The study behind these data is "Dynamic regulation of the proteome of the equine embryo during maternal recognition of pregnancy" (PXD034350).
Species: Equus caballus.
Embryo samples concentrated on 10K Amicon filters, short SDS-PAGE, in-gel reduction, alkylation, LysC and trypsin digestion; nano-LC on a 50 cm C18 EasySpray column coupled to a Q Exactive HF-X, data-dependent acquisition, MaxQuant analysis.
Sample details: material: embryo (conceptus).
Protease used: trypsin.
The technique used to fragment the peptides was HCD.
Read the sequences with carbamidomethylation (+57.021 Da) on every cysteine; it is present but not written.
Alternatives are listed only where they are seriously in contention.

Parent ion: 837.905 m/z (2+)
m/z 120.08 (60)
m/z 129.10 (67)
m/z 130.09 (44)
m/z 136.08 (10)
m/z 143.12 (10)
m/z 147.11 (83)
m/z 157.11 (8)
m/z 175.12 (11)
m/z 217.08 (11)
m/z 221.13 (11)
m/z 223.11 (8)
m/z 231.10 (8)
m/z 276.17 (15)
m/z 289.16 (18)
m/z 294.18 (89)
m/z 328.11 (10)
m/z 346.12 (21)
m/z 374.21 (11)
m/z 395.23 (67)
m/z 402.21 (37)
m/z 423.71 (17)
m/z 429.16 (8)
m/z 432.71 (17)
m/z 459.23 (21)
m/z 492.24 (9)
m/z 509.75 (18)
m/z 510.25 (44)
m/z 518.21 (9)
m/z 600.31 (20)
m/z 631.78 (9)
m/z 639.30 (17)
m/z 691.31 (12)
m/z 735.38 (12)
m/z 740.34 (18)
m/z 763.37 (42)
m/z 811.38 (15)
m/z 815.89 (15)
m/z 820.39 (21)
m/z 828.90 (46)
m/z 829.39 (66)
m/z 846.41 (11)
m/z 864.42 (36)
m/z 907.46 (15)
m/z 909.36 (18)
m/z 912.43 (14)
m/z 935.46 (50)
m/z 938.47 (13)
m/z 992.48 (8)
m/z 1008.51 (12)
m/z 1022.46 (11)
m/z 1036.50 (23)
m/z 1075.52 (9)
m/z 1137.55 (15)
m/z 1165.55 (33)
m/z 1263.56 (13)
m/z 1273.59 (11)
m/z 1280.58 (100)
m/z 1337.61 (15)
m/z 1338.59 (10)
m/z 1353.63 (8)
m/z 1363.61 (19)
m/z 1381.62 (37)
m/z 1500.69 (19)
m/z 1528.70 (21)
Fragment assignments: 147.11: y1 +K | 294.18: y2 +F | 395.23: y3 +T | 510.25: y4 +D | 639.30: y5 +E | 740.34: y6 +T | 811.38: y7 +A | 912.43: y8 +T | 1273.59: y11 +PTY | 402.21: b4 | 600.31: b6 +PT | 763.37: b7 +Y | 864.42: b8 +T | 432.71: b8++ | 935.46: b9 +A | 1036.50: b10 +T | 1165.55: b11 +E | 1280.58: b12 +D | 1381.62: b13 +T | 691.31: b13++ | 1528.70: b14 +F | 129.10: y1-H2O | 130.09: y1-NH3 | 276.17: y2-H2O | 492.24: y4-H2O | 1500.69: y14-H2O | 846.41: b8-H2O | 423.71: b8-H2O++ | 459.23: b9-H2O++ | 509.75: b10-H2O++ | 1263.56: b12-NH3 | 631.78: b12-H2O++ | 1363.61: b13-H2O | 374.21: a4 | 735.38: a7 | 907.46: a9 | 1008.51: a10 | 1137.55: a11 | 1353.63: a13 | 828.90: precursor-H2O++ | 829.39: precursor-NH3++ | 217.08: int(DT) | 231.10: int(TE) | 328.11: int(TED-H2O) | 346.12: int(TED) | 120.08: imm. F | 136.08: imm. Y
Call: RSSAPTYTATEDTFK
Confidence: confident
Alternatives: none close
Modifications: none
Molecular formula: C72H111N19O27
Explained intensity: 87%
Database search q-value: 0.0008
Taxon: Equus caballus
Order not fixed by the main ion series: R1-A4, P5-T6